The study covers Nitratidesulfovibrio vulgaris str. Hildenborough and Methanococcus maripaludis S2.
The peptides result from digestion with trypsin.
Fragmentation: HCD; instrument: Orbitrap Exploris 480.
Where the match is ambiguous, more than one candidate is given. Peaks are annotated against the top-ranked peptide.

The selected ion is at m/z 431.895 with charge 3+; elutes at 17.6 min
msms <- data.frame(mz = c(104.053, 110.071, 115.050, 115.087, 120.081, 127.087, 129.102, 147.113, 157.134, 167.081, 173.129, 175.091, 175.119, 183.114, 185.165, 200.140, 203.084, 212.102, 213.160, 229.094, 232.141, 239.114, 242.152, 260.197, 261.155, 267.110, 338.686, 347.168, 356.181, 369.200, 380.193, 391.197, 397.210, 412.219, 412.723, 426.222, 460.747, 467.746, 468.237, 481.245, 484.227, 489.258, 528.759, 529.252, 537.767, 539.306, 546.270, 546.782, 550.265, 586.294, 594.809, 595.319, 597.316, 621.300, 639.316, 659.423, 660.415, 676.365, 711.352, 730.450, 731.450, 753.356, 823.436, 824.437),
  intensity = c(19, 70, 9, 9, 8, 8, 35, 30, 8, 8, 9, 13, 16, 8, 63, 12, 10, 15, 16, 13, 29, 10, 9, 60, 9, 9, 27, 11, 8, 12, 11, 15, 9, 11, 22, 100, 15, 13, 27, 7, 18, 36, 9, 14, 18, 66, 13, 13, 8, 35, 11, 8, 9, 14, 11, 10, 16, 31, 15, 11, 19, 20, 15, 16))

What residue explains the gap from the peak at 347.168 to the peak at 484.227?
The separation is 137.059, consistent with histidine (H) at residue mass 137.059.

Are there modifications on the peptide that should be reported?
No, nothing to report.

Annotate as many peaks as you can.
175.12 y1
232.14 y2
347.17 y3
484.23 y4
597.32 y5
711.35 y6
356.18 y6++
824.44 y7
412.72 y7++
115.05 b2
229.09 b3
467.75 y8-H2O++
468.24 y8-NH3++
426.22 precursor-NH3+++
110.07 imm. H

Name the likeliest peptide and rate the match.
1. GGNIQLNLHDGR: confident, 99%
Probably co-isolated: VILEHTSANPNGPFHIGHGR [z=5] - b2 213.16, y3 369.20, y5 539.31, y6 676.37, y7 823.44